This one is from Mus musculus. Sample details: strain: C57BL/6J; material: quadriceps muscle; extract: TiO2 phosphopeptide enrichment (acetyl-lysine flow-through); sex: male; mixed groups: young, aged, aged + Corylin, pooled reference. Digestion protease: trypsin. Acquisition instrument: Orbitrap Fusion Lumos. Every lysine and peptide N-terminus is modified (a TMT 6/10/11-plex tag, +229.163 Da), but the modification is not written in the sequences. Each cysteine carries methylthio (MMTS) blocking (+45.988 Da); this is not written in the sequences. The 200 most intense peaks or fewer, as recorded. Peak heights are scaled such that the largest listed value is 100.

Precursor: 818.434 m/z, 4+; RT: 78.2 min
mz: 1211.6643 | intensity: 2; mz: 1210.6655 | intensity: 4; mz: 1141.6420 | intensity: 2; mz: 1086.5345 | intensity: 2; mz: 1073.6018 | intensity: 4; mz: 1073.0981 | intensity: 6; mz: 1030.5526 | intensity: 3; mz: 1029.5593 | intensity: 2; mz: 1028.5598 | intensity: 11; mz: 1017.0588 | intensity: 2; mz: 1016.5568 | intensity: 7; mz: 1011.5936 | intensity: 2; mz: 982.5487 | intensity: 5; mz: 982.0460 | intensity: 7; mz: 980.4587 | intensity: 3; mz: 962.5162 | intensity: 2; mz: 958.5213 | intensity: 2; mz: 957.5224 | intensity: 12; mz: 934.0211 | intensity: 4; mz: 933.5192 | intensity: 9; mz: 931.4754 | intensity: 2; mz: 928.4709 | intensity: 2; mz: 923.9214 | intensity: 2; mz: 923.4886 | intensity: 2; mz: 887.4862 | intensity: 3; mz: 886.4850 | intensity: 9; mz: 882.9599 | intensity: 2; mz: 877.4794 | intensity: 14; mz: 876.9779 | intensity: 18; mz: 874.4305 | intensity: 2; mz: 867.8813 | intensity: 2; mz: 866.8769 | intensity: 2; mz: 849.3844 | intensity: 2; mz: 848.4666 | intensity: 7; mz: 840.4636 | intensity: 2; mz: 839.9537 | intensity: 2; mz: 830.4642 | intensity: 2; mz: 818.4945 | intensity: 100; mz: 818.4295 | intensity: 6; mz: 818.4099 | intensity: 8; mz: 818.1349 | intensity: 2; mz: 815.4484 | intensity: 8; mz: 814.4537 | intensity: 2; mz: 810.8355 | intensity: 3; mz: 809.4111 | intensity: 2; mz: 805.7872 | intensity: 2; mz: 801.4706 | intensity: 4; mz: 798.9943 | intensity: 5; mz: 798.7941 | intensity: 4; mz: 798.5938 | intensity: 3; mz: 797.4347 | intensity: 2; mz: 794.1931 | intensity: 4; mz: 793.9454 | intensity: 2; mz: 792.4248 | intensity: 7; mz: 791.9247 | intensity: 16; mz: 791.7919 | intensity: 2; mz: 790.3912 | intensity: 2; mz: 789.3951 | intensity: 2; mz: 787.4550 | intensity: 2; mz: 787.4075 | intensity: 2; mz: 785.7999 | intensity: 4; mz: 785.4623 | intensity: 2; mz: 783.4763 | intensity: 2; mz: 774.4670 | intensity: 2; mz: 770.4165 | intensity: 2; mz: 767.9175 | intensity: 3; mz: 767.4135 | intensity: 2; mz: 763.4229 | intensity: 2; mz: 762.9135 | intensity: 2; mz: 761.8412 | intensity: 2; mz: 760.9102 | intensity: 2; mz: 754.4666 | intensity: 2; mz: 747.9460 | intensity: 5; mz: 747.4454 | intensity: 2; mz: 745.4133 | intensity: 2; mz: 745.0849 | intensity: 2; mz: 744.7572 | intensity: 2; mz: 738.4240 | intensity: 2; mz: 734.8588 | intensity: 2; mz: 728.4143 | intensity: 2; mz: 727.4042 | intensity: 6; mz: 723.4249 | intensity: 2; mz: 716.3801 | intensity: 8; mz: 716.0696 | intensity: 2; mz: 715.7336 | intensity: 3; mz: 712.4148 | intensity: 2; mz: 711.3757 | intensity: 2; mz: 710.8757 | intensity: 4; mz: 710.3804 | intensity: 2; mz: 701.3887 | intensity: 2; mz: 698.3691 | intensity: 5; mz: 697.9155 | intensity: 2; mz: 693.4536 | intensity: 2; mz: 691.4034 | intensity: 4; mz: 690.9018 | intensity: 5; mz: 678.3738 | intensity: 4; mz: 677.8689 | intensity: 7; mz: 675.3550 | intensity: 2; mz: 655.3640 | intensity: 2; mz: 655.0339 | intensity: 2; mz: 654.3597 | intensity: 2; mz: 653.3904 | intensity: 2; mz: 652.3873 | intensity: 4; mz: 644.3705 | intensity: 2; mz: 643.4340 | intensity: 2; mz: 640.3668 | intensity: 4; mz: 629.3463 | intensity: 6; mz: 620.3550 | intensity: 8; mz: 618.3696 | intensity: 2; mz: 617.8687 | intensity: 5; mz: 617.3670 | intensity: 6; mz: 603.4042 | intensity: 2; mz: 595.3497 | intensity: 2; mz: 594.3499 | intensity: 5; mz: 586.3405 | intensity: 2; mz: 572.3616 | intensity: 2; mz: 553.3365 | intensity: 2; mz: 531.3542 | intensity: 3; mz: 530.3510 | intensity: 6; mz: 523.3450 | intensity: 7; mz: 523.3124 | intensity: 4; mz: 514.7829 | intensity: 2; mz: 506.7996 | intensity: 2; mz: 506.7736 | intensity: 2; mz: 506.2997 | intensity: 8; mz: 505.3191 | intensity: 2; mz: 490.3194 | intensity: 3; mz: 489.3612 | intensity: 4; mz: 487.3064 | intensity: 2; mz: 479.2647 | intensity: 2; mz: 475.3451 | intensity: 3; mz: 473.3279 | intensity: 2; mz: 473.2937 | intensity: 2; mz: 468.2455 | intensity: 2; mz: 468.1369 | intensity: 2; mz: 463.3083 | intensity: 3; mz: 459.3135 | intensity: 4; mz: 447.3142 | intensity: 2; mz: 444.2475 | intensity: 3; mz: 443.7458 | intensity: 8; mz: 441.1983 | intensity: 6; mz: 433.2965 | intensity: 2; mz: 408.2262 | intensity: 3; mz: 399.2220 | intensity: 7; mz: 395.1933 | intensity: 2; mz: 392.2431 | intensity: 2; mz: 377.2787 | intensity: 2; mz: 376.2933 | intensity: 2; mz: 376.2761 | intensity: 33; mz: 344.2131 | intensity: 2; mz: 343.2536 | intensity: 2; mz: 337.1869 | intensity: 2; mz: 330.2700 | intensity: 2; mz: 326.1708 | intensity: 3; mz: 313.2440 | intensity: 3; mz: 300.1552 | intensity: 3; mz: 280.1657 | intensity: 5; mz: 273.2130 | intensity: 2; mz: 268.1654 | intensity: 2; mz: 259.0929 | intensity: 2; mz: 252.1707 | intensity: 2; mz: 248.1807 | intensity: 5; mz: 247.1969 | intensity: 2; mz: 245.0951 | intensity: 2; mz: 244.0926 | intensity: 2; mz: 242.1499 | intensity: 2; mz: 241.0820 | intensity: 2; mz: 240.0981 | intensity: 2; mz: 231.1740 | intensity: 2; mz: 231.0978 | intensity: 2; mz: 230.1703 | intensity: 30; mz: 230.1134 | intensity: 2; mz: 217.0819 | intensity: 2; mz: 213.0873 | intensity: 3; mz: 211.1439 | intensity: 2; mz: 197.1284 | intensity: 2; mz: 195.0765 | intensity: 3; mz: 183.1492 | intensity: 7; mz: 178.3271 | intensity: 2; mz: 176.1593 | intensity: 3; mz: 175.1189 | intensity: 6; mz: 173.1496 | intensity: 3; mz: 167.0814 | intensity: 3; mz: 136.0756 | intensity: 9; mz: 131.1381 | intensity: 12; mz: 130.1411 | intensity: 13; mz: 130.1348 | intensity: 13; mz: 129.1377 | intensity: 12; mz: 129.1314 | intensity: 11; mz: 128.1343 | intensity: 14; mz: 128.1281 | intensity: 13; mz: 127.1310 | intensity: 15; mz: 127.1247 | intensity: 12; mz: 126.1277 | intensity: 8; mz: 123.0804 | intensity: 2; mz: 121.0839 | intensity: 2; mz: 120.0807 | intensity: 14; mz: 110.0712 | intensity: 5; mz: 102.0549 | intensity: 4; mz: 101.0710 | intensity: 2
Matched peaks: 175.1189 = y1, 783.4763 = y5, 392.2431 = y5++, 1011.5936 = y7, 506.2997 = y7++, 620.3550 = y9++, 677.8689 = y10++, 727.4042 = y11++, 791.9247 = y12++, 848.4666 = y13++, 876.9779 = y14++, 933.5192 = y15++, 982.0460 = y16++, 655.0339 = y16+++, 344.2131 = b1, 629.3463 = b4, 716.3801 = b5, 815.4484 = b6, 886.4850 = b7, 957.5224 = b8, 1028.5598 = b9, 1141.6420 = b10, 839.9537 = y13-NH3++, 1016.5568 = y17-H3PO4++, 1073.0981 = y18-H3PO4++, 698.3691 = b5-H2O, 797.4347 = b6-H2O, 1210.6655 = b11-H3PO4, 787.4550 = a6, 793.9454 = precursor-H3PO4++++, 242.1499 = internal-VAA, 268.1654 = internal-PLG, 300.1552 = internal-GIE, 399.2220 = internal-GIEV, 102.0549 = imm(E), 110.0712 = imm(H), 230.1703 = tag ion, 126.1277 = tag reporter, 127.1247 = tag reporter, 127.1310 = tag reporter, 128.1281 = tag reporter, 128.1343 = tag reporter, 129.1314 = tag reporter, 129.1377 = tag reporter, 130.1348 = tag reporter, 130.1411 = tag reporter, 131.1381 = tag reporter, 231.1740 = tag ion iso1, 506.7996 = y7++ iso1, 655.3640 = y16+++ iso1, 678.3738 = y10++ iso1, 792.4248 = y12++ iso1, 794.1931 = precursor-H3PO4++++ iso1, 877.4794 = y14++ iso1, 887.4862 = b7 iso1, 934.0211 = y15++ iso1, 958.5213 = b8 iso1, 982.5487 = y16++ iso1, 1017.0588 = y17-H3PO4++ iso1, 1029.5593 = b9 iso1, 1073.6018 = y18-H3PO4++ iso1, 1211.6643 = b11-H3PO4 iso1
Suggested sequence: NVGESVAAALS[Phospho]PLGIEVDIDVEHGGKR
Est. probability: 0.99
Close rivals: -
Matched intensity: 45%
Cleavages seen: 19 of 26
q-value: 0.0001
From protein: Sequestosome-1 (Sqstm1, Q64337)